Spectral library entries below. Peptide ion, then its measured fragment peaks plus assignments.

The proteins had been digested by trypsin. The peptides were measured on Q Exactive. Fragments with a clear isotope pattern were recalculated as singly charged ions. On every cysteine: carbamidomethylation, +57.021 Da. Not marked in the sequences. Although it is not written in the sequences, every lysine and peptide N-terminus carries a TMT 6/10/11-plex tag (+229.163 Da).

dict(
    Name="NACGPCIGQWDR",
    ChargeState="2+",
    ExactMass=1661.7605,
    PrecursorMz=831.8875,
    mz_array=[138.055, 158.093, 159.092, 173.150, 175.119, 176.160, 186.153, 188.160, 209.985, 230.170, 248.181, 258.091, 293.184, 316.218, 344.213, 367.229, 376.276, 387.255, 415.250, 473.329, 547.286, 575.281, 632.303, 637.346, 661.307, 861.390, 889.387, 974.475, 981.535, 1031.474, 1059.491, 1088.494, 1248.525, 1319.560, 1433.604, 1490.627, 1504.641, 1507.649, 1645.742, 1662.769],
    intensity_array=[5.8, 7.8, 12.4, 11.0, 46.9, 7.9, 8.2, 9.7, 11.6, 100.0, 25.8, 6.0, 5.6, 11.6, 30.6, 8.4, 20.2, 10.9, 12.8, 10.6, 8.5, 20.1, 19.6, 6.9, 7.4, 10.5, 14.9, 7.7, 6.4, 6.9, 6.7, 12.2, 9.2, 7.9, 5.9, 5.5, 11.4, 27.4, 7.4, 37.6],
    assignment=["", "y1-NH3", "Imm-W", "", "y1", "", "", "", "", "whole tag", "", "internal PC", "", "a1", "b1", "", "", "a2", "b2", "", "a3", "b3", "b4", "", "y5", "a6", "b6", "", "", "y8", "b8", "y9", "y10", "y11", "", "", "", "", "", "parent"]
)
Reliability: 99%